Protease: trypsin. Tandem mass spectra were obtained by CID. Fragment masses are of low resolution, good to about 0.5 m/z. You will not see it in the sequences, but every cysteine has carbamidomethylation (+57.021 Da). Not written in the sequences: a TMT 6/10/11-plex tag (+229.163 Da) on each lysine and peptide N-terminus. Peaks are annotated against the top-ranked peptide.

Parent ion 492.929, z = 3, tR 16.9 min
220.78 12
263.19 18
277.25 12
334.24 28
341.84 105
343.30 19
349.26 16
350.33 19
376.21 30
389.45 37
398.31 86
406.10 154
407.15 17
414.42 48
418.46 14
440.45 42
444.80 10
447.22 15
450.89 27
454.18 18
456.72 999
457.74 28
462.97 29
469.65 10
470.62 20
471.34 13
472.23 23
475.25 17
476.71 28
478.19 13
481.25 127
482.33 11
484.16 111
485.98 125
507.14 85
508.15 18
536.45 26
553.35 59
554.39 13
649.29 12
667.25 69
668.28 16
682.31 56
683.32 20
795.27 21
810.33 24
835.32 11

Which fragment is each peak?
- y4, 406.10
- y5 +T, 507.14
- y6 +C, 667.25
- y6++, 334.24
- y7 +Q, 795.27
- y7++, 398.31
- b3 +LPL, 553.35
- b4 +E, 682.31
- b4++, 341.84
- b5 +Q, 810.33
- b6++ +C, 485.98
- b7++ +T, 536.45
- b6-H2O++, 476.71
- y4 13C, 407.15
- y5 13C, 508.15
- b3 13C, 554.39
- y6 13C, 668.28
- b4 13C, 683.32

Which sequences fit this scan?
1) LPLEQCTGSSR (firm, 99%)

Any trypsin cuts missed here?
It has none.